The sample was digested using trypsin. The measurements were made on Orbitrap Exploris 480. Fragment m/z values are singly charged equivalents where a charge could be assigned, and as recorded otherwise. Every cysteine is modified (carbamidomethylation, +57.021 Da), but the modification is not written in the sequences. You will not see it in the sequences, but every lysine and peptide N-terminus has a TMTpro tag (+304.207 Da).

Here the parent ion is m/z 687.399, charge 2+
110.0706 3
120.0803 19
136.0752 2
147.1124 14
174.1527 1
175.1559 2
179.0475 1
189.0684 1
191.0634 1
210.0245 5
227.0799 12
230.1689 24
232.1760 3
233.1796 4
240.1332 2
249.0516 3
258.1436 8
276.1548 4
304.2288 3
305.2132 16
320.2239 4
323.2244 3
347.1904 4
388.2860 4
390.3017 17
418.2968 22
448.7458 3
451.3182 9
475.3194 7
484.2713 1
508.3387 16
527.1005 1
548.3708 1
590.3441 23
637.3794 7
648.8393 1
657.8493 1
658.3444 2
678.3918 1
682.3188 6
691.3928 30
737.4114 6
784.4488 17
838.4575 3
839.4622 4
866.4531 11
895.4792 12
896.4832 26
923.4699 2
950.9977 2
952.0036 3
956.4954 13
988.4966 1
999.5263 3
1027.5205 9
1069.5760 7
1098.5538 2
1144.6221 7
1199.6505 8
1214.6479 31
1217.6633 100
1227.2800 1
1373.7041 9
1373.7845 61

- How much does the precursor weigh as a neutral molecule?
  The neutral mass is 1372.783 Da, from (m/z − 1.00728) × 2.

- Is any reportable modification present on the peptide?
  No, none to report.

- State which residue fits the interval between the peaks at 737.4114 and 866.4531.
  The residue matching the gap of 129.0417 is glutamate (E), residue mass 129.0426.

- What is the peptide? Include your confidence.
  #1 LGDFEGK 0.99

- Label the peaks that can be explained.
  - imm(F), 120.0803
- whole tag, 305.2132
- a1, 390.3017
- b1, 418.2968
- y1, 451.3182
- b2, 475.3194
- y2, 508.3387
- b3, 590.3441
- y3, 637.3794
- parent-H2O++, 678.3918
- b4, 737.4114
- y4, 784.4488
- a5, 838.4575
- b5, 866.4531
- a6, 895.4792
- b6, 923.4699
- y6, 956.4954
- parent, 1373.7845

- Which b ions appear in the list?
  b1, b2, b3, b4, b5 and b6.

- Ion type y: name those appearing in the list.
  y1, y2, y3, y4 and y6.